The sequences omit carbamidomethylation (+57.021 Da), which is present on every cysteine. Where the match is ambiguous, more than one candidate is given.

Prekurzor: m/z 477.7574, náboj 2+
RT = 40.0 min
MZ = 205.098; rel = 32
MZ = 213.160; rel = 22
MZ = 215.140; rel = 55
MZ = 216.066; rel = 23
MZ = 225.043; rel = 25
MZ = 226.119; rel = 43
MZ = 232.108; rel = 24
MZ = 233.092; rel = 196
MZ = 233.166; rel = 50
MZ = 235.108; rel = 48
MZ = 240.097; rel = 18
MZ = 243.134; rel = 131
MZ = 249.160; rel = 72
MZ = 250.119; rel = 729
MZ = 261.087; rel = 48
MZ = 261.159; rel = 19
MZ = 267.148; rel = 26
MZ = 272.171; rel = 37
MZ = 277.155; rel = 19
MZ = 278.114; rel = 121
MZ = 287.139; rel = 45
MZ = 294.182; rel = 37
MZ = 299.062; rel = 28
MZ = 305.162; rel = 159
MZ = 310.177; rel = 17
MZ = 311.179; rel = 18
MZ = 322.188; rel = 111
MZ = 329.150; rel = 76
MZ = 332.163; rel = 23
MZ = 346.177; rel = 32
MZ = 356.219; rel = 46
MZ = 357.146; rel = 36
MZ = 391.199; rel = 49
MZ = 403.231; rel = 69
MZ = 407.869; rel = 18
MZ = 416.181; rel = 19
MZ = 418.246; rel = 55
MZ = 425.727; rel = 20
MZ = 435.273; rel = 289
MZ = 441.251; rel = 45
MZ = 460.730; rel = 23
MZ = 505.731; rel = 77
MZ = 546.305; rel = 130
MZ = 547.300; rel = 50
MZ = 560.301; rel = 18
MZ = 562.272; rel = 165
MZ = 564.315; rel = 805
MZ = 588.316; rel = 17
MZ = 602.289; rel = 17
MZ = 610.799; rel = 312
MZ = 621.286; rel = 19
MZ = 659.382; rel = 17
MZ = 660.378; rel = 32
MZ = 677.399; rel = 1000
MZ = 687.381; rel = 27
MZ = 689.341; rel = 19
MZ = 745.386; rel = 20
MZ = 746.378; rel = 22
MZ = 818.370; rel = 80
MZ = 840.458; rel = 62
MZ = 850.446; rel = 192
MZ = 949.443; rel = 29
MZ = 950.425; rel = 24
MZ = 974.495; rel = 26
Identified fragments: y2 +FR = 322.188, y3 +L = 435.273, y4 +E = 564.315, y5 +I = 677.399, y6 +Y = 840.458, b2 +NY = 278.114, b3 +I = 391.199, y2-NH3 = 305.162, y3-NH3 = 418.246, y4-H2O = 546.305, y5-H2O = 659.382, y5-NH3 = 660.378, b2-NH3 = 261.087, a2 = 250.119, int IE-CO = 215.140, int LF-CO = 233.166, int IE = 243.134, int YI-CO = 249.160, int LF = 261.159, int YI = 277.155, int IEL = 356.219
Ranked matches:
#1 NYIELFR (99%)
Error: +3.3 ppm
Intensity explained: 65%
Cleavages seen: 5 of 6
Measured neutral mass: 953.500 Da

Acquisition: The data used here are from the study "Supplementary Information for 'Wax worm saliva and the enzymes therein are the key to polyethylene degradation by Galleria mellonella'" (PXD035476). This sample is of Galleria mellonella origin. Experimental condition: material: saliva; time: larva; medium: beeswax. The peptides result from digestion with trypsin. MS instrument: Q Exactive HF.